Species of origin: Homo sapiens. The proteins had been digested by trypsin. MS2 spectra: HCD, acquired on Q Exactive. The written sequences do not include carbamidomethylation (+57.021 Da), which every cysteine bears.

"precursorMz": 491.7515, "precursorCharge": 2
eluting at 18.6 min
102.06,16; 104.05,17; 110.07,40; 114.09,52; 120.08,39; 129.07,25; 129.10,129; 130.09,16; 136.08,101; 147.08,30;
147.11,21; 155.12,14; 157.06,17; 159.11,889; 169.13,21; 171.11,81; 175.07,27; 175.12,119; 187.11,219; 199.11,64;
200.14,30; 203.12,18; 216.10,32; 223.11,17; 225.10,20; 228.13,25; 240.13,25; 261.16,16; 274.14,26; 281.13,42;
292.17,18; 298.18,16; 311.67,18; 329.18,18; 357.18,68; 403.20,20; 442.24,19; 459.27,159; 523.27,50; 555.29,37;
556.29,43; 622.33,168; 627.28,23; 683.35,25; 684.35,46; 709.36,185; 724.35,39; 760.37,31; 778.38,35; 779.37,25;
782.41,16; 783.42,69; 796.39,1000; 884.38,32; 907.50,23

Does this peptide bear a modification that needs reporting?
None to report.

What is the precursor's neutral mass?
981.488 Da, i.e. (m/z − 1.00728) × 2.

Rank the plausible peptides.
SVSSYGNIR
ID confidence: 99%

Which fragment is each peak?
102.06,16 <?>; 104.05,17 <?>; 110.07,40 <?>; 114.09,52 <?>; 120.08,39 <?>; 129.07,25 <?>; 129.10,129 <?>; 130.09,16 <?>; 136.08,101 <imm Y>; 147.08,30 <internal SS-CO>;
147.11,21 <?>; 155.12,14 <?>; 157.06,17 <internal SS-H2O>; 159.11,889 <a2>; 169.13,21 <?>; 171.11,81 <?>; 175.07,27 <internal SS>; 175.12,119 <y1>; 187.11,219 <b2>; 199.11,64 <?>;
200.14,30 <internal NI-CO>; 203.12,18 <?>; 216.10,32 <?>; 223.11,17 <?>; 225.10,20 <?>; 228.13,25 <internal NI>; 240.13,25 <?>; 261.16,16 <?>; 274.14,26 <b3>; 281.13,42 <?>;
292.17,18 <?>; 298.18,16 <?>; 311.67,18 <y5^2>; 329.18,18 <?>; 357.18,68 <?>; 403.20,20 <?>; 442.24,19 <y4-NH3>; 459.27,159 <y4>; 523.27,50 <?>; 555.29,37 <?>;
556.29,43 <?>; 622.33,168 <y5>; 627.28,23 <?>; 683.35,25 <?>; 684.35,46 <?>; 709.36,185 <y6>; 724.35,39 <?>; 760.37,31 <?>; 778.38,35 <y7-H2O>; 779.37,25 <y7-NH3>;
782.41,16 <?>; 783.42,69 <?>; 796.39,1000 <y7>; 884.38,32 <?>; 907.50,23 <?>

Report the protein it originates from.
Regulatory-associated protein of mTOR (RPTOR, Q8N122), residues 719 to 727.